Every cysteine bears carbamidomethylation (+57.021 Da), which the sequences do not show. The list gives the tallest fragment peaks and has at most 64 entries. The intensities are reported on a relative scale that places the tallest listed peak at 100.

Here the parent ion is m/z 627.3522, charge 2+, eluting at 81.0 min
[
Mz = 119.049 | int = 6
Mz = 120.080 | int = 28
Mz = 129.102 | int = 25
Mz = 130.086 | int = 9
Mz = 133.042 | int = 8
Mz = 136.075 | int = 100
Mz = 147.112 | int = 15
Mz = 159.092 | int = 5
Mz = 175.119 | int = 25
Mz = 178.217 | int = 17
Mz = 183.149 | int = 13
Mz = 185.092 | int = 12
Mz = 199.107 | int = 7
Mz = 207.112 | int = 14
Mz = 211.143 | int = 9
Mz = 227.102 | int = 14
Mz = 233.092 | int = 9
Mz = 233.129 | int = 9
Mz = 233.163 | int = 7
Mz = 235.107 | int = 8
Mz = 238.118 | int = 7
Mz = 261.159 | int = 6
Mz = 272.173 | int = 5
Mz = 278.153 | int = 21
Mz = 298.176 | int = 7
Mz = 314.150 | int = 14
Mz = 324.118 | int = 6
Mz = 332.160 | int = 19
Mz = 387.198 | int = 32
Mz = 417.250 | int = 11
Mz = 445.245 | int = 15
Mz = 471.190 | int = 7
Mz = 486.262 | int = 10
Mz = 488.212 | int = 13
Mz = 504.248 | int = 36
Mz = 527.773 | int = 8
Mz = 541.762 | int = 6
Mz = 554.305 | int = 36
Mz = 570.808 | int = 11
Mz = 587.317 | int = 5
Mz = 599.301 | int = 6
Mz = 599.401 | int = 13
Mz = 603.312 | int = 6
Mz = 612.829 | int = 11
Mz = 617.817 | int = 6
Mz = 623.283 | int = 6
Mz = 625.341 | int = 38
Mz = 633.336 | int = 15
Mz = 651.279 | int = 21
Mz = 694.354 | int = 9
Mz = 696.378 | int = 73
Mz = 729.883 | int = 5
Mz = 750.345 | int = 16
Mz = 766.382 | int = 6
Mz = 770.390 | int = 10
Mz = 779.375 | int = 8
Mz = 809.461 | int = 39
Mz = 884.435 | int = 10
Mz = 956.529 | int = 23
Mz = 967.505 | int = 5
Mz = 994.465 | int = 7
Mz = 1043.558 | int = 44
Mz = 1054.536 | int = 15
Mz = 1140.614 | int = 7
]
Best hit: LPSFLAAPNAPR
Assignment confidence: near certain
Close rivals: -
Modified residues: none
Chemical formula: C58H92N16O15
Calculated monoisotopic mass: 1252.6928 Da
Matched intensity: 42%
Bonds covered: 9 of 11
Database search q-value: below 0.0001
Neutral mass: 1252.690 Da
Order taken from the database: P8-A10
Peaks accounted for:
175.119 y1
272.173 y2
554.305 y5
625.341 y6
696.378 y7
809.461 y8
956.529 y9
1043.558 y10
1140.614 y11
570.808 y11^2
211.143 b2
298.176 b3
445.245 b4
183.149 a2
417.250 a4
314.150 int PSF-H2O
332.160 int PSF
587.317 int PSFLAA
120.080 F immonium

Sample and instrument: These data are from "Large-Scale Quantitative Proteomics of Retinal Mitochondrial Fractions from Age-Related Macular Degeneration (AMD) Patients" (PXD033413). organism=Homo sapiens. Experimental condition: material: retinal pigment epithelium, organelle-enriched fraction; clinical group: early AMD (Minnesota Grading System stage 2). The protease here was trypsin. Instrument = Orbitrap Fusion Lumos.